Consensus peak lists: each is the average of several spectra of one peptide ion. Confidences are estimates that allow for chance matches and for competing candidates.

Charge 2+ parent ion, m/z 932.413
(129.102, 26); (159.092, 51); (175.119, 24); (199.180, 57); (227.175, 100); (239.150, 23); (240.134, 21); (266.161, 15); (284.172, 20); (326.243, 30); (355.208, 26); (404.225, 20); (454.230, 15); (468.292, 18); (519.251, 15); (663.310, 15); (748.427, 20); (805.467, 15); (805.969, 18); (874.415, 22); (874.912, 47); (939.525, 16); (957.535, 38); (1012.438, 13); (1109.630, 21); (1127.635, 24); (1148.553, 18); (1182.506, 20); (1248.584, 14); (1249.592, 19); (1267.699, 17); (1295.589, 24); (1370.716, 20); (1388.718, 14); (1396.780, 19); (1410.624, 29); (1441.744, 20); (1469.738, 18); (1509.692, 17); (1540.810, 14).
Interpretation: QKVDLST[Phospho]FSDEEVMR, 65%; or QKVDLS[Phospho]TFSDEEVMR, 25%; or QKVDLSTFS[Phospho]DEEVMR, 5%
Positional isomers that this scan does not fully resolve.
Protein match: DNA-directed RNA polymerase subunit beta (rpoB, P0A8V2)
Organism: Escherichia coli
Marked peaks (best match): 175.119 (y1); 239.150 (b2-H2O); 240.134 (b2-NH3); 454.230 (b4-NH3); 663.310 (y5); 1012.438 (y8); 1182.506 (y10-H3PO4); 1295.589 (y11-H3PO4); 1410.624 (y12-H3PO4); 1509.692 (y13-H3PO4)

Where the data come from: Species: Escherichia coli. Which fragmentation method? HCD.